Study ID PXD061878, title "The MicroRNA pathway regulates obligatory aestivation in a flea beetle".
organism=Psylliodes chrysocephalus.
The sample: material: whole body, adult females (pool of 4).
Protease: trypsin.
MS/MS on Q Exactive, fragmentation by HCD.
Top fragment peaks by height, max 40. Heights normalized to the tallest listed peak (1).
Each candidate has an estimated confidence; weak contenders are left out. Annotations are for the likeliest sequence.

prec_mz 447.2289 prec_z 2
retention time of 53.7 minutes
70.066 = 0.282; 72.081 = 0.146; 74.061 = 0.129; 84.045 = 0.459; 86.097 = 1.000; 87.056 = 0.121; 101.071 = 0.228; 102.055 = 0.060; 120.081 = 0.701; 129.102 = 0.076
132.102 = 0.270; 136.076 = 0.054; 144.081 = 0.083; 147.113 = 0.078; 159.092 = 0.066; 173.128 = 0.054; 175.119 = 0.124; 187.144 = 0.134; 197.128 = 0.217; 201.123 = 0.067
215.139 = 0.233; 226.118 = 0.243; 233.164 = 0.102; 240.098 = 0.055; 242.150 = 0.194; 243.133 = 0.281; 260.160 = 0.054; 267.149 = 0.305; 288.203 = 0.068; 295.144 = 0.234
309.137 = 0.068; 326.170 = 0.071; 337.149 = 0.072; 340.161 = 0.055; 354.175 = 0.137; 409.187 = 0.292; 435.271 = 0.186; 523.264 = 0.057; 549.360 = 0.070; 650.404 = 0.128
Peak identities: 70.066 = imm P; 84.045 = imm Q-NH3; 86.097 = imm L/I; 87.056 = imm N; 101.071 = imm Q; 120.081 = imm F; 132.102 = y1; 226.118 = internal PQ; 242.150 = y2-H2O; 243.133 = y2-NH3; 260.160 = y2; 267.149 = a2; 295.144 = b2; 340.161 = internal NPQ; 354.175 = internal PQQ; 409.187 = b3
Candidates:
* FFNPQQL (0.90)
Monoisotopic mass: 892.4443 Da
Error: -1.2 ppm
Bonds covered: 4 of 6
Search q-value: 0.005
From protein: Uncharacterized protein (PSYICH_LOCUS1702, A0A9P0CBI3)
Species: Psylliodes chrysocephalus
Observed mass: 892.443 Da